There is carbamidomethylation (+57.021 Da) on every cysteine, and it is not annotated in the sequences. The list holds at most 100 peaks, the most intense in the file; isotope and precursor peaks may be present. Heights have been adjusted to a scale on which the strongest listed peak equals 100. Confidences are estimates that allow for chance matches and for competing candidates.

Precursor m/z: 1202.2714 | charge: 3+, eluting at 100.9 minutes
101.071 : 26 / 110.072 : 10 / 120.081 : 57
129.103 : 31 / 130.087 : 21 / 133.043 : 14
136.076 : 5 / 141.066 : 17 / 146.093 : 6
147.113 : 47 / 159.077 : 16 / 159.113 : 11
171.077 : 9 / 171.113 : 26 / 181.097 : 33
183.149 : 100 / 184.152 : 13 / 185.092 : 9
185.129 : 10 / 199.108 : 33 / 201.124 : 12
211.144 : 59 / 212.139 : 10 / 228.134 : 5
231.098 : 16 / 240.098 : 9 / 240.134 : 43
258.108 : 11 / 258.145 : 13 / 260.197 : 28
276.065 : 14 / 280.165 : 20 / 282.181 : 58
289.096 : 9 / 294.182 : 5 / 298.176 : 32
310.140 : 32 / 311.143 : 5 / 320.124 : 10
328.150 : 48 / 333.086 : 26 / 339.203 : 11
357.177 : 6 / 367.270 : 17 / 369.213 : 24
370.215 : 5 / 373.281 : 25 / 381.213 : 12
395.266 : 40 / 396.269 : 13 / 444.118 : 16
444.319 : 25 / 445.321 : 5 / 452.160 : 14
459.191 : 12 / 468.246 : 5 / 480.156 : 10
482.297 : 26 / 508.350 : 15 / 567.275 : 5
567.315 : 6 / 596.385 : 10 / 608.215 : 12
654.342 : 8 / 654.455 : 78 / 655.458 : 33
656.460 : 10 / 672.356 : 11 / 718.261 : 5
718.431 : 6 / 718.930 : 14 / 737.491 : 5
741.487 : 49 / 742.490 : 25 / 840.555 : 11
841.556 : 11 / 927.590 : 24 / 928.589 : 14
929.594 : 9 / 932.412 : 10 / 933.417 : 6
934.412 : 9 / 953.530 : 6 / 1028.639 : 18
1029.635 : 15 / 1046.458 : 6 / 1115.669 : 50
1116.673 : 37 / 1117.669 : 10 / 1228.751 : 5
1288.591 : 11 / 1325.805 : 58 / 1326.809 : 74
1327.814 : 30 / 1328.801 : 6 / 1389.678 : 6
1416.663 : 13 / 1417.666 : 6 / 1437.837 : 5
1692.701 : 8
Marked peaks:
- 147.113: y1
- 260.197: y2
- 373.281: y3
- 444.319: y4
- 654.455: y6
- 741.487: y7
- 840.555: y8
- 927.590: y9
- 1028.639: y10
- 1115.669: y11
- 1228.751: y12
- 1325.805: y13
- 159.077: b2
- 258.145: b3
- 129.103: y1-H2O
- 130.087: y1-NH3
- 718.431: y14-H2O++
- 141.066: b2-H2O
- 240.134: b3-H2O
- 567.275: b6-H2O
- 280.165: int. TVP-H2O
- 282.181: int. PLA
- 298.176: int. TVP
- 310.140: int. PTE-H2O
- 320.124: int. DGF
- 328.150: int. PTE
- 333.086: int. CDG
- 339.203: int. QPI
- 369.213: int. SPLA
- 395.266: int. PLAL
- 459.191: int. PTEM
- 480.156: int. CDGF
- 508.350: int. PLALI
- 101.071: immonium Q
- 120.081: immonium F
- 133.043: immonium C(cam)
- 311.143: int. PTE-H2O M+1
- 370.215: int. SPLA M+1
- 396.269: int. PLAL M+1
- 445.321: y4 M+1
- 655.458: y6 M+1
- 656.460: y6 M+2
- 742.490: y7 M+1
- 841.556: y8 M+1
- 928.589: y9 M+1
- 929.594: y9 M+2
- 1029.635: y10 M+1
- 1116.673: y11 M+1
- 1117.669: y11 M+2
- 1326.809: y13 M+1
- 1327.814: y13 M+2
Sequence: GTVPTEMSTERNLQQCDGFQPISTSVSPLALIK
P(correct): 90%
PTMs: only the fixed ones
Precursor mass error: +0.3 ppm
Matched intensity: 66%
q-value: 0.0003
Species: Mus musculus
Order taken from the database: G1-T2, P4-Q20, P28-L29

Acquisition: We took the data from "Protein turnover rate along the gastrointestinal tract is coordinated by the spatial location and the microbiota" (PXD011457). Derived from Mus musculus. Experimental condition: fraction: SAX fraction pH 3. Protease: trypsin. These are HCD spectra.